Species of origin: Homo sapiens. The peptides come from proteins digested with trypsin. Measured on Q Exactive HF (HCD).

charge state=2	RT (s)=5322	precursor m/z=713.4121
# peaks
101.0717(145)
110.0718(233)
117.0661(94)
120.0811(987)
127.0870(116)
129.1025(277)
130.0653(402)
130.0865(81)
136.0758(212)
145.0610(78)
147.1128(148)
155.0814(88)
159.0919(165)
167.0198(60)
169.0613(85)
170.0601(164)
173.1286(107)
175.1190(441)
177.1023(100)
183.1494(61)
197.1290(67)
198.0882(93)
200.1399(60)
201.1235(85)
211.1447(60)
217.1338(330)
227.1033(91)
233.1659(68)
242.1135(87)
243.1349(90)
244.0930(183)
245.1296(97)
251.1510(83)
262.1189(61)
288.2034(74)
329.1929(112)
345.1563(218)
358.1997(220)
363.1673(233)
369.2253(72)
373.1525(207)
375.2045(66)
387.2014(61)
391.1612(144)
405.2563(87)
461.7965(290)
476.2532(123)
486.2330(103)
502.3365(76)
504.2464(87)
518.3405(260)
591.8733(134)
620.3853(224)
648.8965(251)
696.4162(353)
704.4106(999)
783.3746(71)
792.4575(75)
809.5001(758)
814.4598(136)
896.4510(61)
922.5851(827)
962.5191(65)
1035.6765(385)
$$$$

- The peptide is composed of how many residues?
  12 residues.

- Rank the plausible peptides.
  * EGGFLLLH(cam)TLLR | 90%

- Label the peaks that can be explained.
  imm. H	110.07
imm. F	120.08
b2-H2O	169.06
y1	175.12
b3	244.09
internal-GGF	262.12
y2	288.20
a4	363.17
b4-H2O	373.15
internal-GGFL	375.20
b4	391.16
y6++	405.26
y7++	461.80
a5	476.25
b5-H2O	486.23
y4	502.34
b5	504.25
y8++	518.34
y9++	591.87
y10++	620.39
y11++	648.90
y5	696.42
parent-H2O++	704.41
y6	809.50
y7	922.59
y8	1035.68

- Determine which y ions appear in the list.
  y1, y2, y4, y5, y6, y7, y8, y9, y10 and y11.